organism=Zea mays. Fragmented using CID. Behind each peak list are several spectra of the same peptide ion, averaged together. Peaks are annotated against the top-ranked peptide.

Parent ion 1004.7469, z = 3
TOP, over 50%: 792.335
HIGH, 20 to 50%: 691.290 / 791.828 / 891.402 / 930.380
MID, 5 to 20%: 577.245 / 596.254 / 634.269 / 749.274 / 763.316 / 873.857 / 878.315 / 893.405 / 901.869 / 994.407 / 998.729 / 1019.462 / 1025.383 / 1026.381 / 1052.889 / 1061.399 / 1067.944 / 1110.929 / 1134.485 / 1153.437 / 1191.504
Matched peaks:
y5 577.245
y6 +G 634.269
y7 +G 691.290
y8 +T 792.335
y9 +V 891.402
y11 +GA 1019.462
y12 +D 1134.485
y13 +G 1191.504
y13 2+ 596.254
y17 2+ 763.316
y18 2+ +G 791.828
y20 2+ +GY 901.869
y21 2+ +G 930.380
y22 2+ +Q 994.407
y23 2+ +F 1067.944
b8 749.274
b9 +E 878.315
b10 +F 1025.383
b11 +Q 1153.437
prec-H2O 3+ 998.729
b10 isotope 1026.381
Candidate sequences:
1) GFSGDNGNEFQGGYGGGGYGDGAVTGGSEGER | 90%
Chemical formula: C124H174N38O51 | Share of listed intensity explained: 89% | Order not fixed by the main ion series: G1-N8, G13-Y14, G16-Y19, G22-A23, S28-R32